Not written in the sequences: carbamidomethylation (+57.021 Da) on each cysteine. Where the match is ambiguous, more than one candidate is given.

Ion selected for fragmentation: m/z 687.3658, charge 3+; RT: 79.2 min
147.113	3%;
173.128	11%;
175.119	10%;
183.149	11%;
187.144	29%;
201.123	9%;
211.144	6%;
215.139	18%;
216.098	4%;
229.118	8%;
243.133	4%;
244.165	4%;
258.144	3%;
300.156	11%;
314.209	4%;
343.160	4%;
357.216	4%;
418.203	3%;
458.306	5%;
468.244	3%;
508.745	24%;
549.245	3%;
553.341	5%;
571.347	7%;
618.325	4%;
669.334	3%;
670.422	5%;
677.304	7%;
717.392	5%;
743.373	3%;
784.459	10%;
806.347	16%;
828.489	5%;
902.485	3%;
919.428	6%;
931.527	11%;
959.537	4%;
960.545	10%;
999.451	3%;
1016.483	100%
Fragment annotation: {"y8": 1016.483, "a2": 187.144, "y8++": 508.745, "b2": 215.139, "y6": 806.347, "internal-IP-CO": 183.149, "b9": 931.527, "b8": 784.459, "y1": 175.119, "b6": 571.347, "y5": 677.304, "internal-IP": 211.144, "y7": 919.428, "b7": 670.422, "b6-H2O": 553.341, "internal-IVSG": 357.216, "b3": 314.209, "internal-IE": 243.133, "y8-NH3": 999.451, "internal-SGL": 258.144, "y4": 549.245, "internal-PIEQ": 468.244, "y3": 418.203}
Call: TIVSGLVNFIPIEQMQDR
Probability correct: 99%
Mods: none
Elemental formula: C91H150N24O28S
Calculated mass: 2059.0772 Da
Explained intensity: 75%
Neutral mass: 2059.076 Da
Order not shown by the fragments: T1-I2, S4-L6, Q16-D17

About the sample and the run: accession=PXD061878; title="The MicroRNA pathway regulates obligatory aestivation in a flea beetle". Sample species: Psylliodes chrysocephalus. The sample: material: whole body, adult females (pool of 4). Proteins were cut into peptides with trypsin. Acquired on Q Exactive with HCD.